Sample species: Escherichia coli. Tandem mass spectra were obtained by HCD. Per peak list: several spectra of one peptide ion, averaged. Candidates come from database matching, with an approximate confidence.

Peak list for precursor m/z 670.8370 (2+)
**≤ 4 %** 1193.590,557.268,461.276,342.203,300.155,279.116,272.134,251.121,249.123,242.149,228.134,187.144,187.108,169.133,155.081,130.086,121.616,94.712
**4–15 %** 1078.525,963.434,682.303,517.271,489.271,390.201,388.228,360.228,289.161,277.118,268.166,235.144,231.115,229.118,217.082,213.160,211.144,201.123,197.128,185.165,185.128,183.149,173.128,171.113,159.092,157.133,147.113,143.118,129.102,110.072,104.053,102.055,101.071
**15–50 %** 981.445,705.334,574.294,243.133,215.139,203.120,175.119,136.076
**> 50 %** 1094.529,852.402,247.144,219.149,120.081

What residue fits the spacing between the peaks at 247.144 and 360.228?
Observed difference: 113.084. Matching residue: leucine or isoleucine (L/I). Residue mass: 113.084.

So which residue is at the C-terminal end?
The residue is arginine (R).

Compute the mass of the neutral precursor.
The calculation (m/z − 1.00728) × 2 returns 1339.659 Da.

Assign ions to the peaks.
175.12 [y1 +R], 289.16 [y2 +N], 388.23 [y3 +V], 517.27 [y4 +E], 574.29 [y5 +G], 705.33 [y6 +M], 852.40 [y7 +F], 981.45 [y8 +E], 1094.53 [y9 +L], 1193.59 [y10 +V], 247.14 [b2 +FV], 360.23 [b3 +L], 489.27 [b4 +E], 272.13 [y2-NH3], 557.27 [y5-NH3], 963.43 [y8-H2O], 219.15 [a2], 461.28 [a4], 185.17 [int VL-CO], 201.12 [int EV-CO], 213.16 [int VL], 215.14 [int LE-CO], 229.12 [int EV], 243.13 [int LE], 249.12 [int EF-CO], 251.12 [int FM-CO], 277.12 [int EF], 279.12 [int FM], 342.20 [int VLE], 390.20 [int LEF], 102.06 [imm. E], 104.05 [imm. M], 120.08 [imm. F]

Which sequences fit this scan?
- FVLEFMGEVNR: firm

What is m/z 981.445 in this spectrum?
m/z 981.445: y8, the last 8 residues (EFMGEVNR), charge 1+.

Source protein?
Sulfate/thiosulfate import ATP-binding protein CysA (cysA, P16676), residues 232 to 242.

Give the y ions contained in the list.
y1, y2, y3, y4, y5, y6, y7, y8, y9 and y10.

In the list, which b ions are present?
b2, b3 and b4.